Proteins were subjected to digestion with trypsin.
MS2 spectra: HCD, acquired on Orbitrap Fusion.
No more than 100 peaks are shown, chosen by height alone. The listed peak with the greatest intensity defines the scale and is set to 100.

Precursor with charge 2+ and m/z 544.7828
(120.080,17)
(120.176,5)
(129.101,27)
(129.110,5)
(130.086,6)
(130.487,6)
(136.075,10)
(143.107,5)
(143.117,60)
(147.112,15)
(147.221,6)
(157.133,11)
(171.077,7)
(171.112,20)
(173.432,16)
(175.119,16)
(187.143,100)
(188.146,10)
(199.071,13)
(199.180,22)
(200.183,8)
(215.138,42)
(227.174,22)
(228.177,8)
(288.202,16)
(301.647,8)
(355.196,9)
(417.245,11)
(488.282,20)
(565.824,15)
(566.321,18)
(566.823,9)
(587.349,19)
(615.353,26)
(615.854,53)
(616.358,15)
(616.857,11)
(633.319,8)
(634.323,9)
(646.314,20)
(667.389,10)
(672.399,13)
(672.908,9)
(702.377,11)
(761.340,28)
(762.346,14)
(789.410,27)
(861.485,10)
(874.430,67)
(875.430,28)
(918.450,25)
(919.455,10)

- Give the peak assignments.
  175.119 y1 +R | 288.202 y2 +L | 417.245 y3 +E | 488.282 y4 +A | 587.349 y5 +V | 702.377 y6 +D | 789.410 y7 +S | 918.450 y8 +E | 171.112 b2 +GL | 143.117 a2 | 919.455 y8 13C

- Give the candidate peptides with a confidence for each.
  {"GLESDVAELR": "99%"}